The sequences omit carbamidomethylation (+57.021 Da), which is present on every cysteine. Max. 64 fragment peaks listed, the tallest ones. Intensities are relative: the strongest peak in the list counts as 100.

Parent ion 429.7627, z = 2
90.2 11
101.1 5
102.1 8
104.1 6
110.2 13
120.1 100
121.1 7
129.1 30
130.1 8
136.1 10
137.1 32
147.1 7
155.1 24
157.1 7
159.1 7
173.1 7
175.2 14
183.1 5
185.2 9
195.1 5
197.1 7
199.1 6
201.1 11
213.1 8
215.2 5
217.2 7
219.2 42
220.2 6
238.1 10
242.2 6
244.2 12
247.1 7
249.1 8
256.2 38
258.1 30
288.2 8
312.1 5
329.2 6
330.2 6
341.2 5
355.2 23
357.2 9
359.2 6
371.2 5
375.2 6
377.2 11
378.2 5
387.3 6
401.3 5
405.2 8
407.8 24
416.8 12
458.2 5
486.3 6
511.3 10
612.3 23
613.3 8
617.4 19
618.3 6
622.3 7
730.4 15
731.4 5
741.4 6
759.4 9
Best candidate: VFTGVVTK[Label:13C(6)15N(2)]
Chance of being right: 99%
Calculated mass: 857.5102 Da; Matched intensity: 47%; Backbone bonds with an ion: 7 of 7; Source protein: Cell division cycle and apoptosis regulator protein 1 (CCAR1, Q8IX12); Location: 149-156; Order not shown by the fragments: none
Peak annotations:
  120.1 imm F
  219.2 a2
  256.2 y2
  137.1 y1-H2O
  155.1 y1
  355.2 y3
  612.3 y6
  377.2 a4
  238.1 y2-H2O
  511.3 y5
  759.4 y7
  405.2 b4
  613.3 y6 isotope
  247.1 b2
  387.3 b4-H2O
  741.4 y7-H2O
  486.3 b5-H2O
  330.2 b3-H2O

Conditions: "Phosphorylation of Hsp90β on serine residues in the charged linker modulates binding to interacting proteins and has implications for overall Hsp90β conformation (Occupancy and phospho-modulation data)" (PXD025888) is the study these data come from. The sample analysed here came from Homo sapiens. Data were collected on Orbitrap Fusion. Low-resolution MS/MS; allow 0.5 m/z on fragment masses.